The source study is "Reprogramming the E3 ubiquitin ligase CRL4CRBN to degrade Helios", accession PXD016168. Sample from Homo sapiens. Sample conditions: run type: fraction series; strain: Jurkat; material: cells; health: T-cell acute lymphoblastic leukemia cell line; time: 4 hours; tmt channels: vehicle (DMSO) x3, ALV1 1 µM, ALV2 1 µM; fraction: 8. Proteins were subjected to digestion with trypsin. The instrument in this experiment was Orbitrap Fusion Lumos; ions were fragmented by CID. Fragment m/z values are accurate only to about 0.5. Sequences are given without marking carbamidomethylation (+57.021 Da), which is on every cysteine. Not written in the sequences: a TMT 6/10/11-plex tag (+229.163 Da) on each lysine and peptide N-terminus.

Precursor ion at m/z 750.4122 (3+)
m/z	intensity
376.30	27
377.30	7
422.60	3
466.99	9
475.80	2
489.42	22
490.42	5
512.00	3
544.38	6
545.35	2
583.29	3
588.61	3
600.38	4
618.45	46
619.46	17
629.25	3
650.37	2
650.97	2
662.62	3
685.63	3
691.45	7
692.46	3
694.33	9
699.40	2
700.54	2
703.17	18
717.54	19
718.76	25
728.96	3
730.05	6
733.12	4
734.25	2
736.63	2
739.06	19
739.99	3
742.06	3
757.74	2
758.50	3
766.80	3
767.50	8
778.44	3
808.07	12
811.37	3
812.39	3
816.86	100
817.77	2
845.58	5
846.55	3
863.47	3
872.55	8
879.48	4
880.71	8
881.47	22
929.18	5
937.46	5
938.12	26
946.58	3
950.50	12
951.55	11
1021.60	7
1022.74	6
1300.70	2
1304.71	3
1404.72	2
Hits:
1. SQVFSTAAD[Dehydrated]GQTQVEIK: 80%
2. SQVFSTAADGQT[Dehydrated]QVEIK: 5%
Localization is not certain.
Source protein: Stress-70 protein, mitochondrial (HSPA9, P38646) | Protein positions: 469-485 | Species: Homo sapiens | Observed mass: 2248.215 Da
Fragment matches (first sequence):
ion	m/z
y1	376.30
y1 13C	377.30
y2	489.42
y2 13C	490.42
b3	544.38
b3 13C	545.35
y3	618.45
y3 13C	619.46
y10^2	650.37
b4	691.45
b4 13C	692.46
y4-NH3	700.54
b12^2	703.17
y4	717.54
y12^2	736.63
b5	778.44
b14^2	816.86
y5	845.58
y5 13C	846.55
b6	879.48
y6	946.58
b7	950.50
b8	1021.60
b8 13C	1022.74
b12	1404.72